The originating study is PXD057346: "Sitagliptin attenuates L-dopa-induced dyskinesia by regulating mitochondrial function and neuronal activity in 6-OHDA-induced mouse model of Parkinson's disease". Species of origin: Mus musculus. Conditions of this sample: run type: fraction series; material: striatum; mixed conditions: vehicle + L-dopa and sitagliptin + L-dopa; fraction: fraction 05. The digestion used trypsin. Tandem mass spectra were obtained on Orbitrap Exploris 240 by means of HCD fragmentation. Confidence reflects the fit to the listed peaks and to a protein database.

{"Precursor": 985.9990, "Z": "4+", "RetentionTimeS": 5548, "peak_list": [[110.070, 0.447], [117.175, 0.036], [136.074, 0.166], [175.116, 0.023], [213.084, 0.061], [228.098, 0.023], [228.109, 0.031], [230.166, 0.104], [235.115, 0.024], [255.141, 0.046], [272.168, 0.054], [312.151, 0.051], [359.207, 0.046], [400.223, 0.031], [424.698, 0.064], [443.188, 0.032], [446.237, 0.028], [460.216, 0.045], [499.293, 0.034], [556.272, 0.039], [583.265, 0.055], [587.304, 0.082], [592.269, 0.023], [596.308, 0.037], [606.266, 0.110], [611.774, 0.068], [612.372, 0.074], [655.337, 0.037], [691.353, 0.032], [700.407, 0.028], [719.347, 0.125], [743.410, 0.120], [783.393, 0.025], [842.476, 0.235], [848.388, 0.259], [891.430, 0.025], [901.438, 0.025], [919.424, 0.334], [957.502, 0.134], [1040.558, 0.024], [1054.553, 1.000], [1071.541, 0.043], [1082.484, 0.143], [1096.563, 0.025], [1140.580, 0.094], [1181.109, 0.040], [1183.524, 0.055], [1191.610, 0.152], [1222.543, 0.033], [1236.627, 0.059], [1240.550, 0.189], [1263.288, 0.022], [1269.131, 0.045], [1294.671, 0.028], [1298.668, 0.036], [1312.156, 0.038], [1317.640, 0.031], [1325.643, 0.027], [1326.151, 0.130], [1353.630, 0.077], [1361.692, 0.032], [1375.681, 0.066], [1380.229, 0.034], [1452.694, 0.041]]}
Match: (tmt)-ESC(cam)LEAYTGIVQGLK(tmt)GDQENVHPDVMLVQPR [very high]
Mass error: -14.2 ppm; Explained intensity: 88%; Backbone bonds with an ion: 25 of 30; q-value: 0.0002; Species: Mus musculus; Precursor neutral mass: 3939.967 Da; Order not fixed by the main ion series: G13-D17, Q18-E19
Assignments: {"110.07": "imm H", "136.07": "imm Y", "175.12": "y_1", "213.08": "int. PD", "230.17": "cleaved tag", "235.12": "int. HP", "255.14": "y_2-NH3", "272.17": "y_2", "312.15": "int. PDV", "359.21": "b_1", "400.22": "y_3", "443.19": "int. PDVM", "446.24": "b_2", "499.29": "y_4", "556.27": "int. PDVML", "587.30": "y_10-H2O++", "596.31": "y_10++", "606.27": "b_3", "612.37": "y_5", "655.34": "int. PDVMLV", "691.35": "a_4", "719.35": "b_4", "743.41": "y_6", "842.48": "y_7", "848.39": "b_5", "891.43": "a_6", "919.42": "b_6", "957.50": "y_8", "1054.55": "y_9", "1082.48": "b_7", "1140.58": "b_17++", "1181.11": "y_19++", "1183.52": "b_8", "1191.61": "y_10", "1222.54": "b_9-H2O", "1236.63": "y_20-NH3++", "1240.55": "b_9", "1269.13": "b_19++", "1294.67": "y_21++", "1317.64": "b_20-NH3++", "1325.64": "a_10", "1326.15": "b_20++", "1353.63": "b_10", "1375.68": "b_21++", "1452.69": "b_11"}